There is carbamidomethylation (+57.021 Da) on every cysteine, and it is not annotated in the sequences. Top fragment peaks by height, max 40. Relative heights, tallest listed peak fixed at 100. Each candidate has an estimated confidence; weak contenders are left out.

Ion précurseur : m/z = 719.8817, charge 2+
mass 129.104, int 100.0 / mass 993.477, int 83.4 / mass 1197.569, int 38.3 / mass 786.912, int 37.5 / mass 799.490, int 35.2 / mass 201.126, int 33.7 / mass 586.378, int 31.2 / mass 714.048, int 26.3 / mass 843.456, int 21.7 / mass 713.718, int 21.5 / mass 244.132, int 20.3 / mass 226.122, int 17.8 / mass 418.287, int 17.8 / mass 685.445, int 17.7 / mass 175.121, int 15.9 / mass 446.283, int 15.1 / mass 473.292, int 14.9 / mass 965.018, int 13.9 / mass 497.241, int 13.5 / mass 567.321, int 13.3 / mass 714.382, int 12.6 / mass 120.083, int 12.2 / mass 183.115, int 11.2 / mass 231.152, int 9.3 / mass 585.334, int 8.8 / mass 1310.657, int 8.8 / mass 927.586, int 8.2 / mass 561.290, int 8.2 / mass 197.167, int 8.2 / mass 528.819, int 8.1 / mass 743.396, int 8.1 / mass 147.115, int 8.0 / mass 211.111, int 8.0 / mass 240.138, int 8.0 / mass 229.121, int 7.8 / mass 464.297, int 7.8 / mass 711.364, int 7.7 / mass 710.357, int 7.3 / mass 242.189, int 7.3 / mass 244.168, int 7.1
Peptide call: KIGFPGETEFTGR
Probability: 0.90
Precursor error: +16.4 ppm; Explained intensity: 30%; Bonds covered: 5 of 12; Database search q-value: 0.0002; Measured neutral mass: 1437.749 Da; Order taken from the database: G3-F4, P5-E7, T8-G12
Ion assignments:
175.12  y(1)
710.36  y(6)
993.48  y(9)
497.24  y(9) 2+
1197.57  y(11)
1310.66  y(12)
242.19  b(2)
446.28  b(4)
418.29  a(4)
711.36  prec-NH3 2+
120.08  imm(F)

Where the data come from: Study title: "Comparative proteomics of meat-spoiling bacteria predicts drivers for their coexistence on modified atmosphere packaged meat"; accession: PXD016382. The sample: material: bacterial cells; medium: meat simulation medium; time: exponential growth phase. The enzyme used for digestion was trypsin. Which instrument and fragmentation? Q Exactive HF-X and HCD.